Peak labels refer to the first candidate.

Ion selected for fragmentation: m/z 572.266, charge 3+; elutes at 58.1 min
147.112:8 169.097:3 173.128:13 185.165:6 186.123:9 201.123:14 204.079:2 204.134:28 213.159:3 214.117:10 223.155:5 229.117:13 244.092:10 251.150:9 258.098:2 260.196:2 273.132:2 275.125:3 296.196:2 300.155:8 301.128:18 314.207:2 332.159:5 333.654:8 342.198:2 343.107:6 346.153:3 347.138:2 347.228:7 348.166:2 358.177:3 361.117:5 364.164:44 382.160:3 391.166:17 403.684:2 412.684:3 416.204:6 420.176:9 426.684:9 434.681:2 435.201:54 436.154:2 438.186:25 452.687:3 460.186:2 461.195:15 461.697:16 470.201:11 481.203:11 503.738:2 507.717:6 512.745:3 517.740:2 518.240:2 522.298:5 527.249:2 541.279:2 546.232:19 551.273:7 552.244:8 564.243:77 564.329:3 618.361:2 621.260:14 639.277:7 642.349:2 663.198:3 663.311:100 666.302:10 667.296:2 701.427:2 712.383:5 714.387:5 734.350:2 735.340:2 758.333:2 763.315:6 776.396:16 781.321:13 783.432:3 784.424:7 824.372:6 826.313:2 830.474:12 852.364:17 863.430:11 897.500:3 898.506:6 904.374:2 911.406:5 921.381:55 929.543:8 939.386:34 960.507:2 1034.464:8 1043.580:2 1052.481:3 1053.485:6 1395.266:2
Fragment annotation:
y1 +K 147.11
y2 +G 204.13
y3 +C[Carbamidomethyl] 364.16
y4 +A 435.20
y5 +E 564.24
y6 +V 663.31
y6²⁺ 332.16
y7 +I 776.40
y8 +S 863.43
b2 +YH 301.13
b3 +H 438.19
b4 +L 551.27
b5 +D 666.30
b5²⁺ 333.65
b6 +D 781.32
b6²⁺ 391.17
b7 +A 852.36
b7²⁺ 426.68
b8 +S 939.39
b8²⁺ 470.20
b9 +I 1052.48
y2-H2O 186.12
y3-H2O 346.15
y3-NH3 347.14
y5-H2O 546.23
b3-H2O 420.18
b6-H2O 763.32
b6-H2O²⁺ 382.16
b8-H2O 921.38
b8-H2O²⁺ 461.20
b9-H2O 1034.46
b9-H2O²⁺ 517.74
a2 273.13
a7 824.37
int(SI-CO) 173.13
int(IV-CO) 185.17
int(SI) 201.12
int(IV) 213.16
int(HL-CO) 223.16
int(LD) 229.12
int(HL) 251.15
int(HH) 275.13
int(VEA) 300.16
int(EAC[Carbamidomethyl]-H2O) 343.11
int(EAC[Carbamidomethyl]) 361.12
int(VEAC[Carbamidomethyl]) 460.19
int(HLDD) 481.20
b8-H2O²⁺ 13C 461.70
b9-H2O²⁺ 13C 518.24
Leading candidate: YHHLDDASIVEAC[Carbamidomethyl]GK
Conf.: very high
Runners-up: none
Chemical formula: C73H111N21O25S
From protein: Pyruvate dehydrogenase E1 component (B9G79_16325, A0A1Z3NC53)
Residues: 881-895
Protein's organism: Bdellovibrio bacteriovorus
Measured neutral mass: 1713.776 Da

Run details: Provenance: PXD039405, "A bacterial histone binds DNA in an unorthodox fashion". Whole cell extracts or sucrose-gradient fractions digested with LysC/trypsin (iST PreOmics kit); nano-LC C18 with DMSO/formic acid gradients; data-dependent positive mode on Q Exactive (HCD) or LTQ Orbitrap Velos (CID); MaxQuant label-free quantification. Experimental condition: organism: Bdellovibrio bacteriovorus; material: cells; extract: whole cell extract; method: Q Exactive, HCD, 120 min gradient. Protein cleavage by trypsin. MS2 fragmentation method: HCD.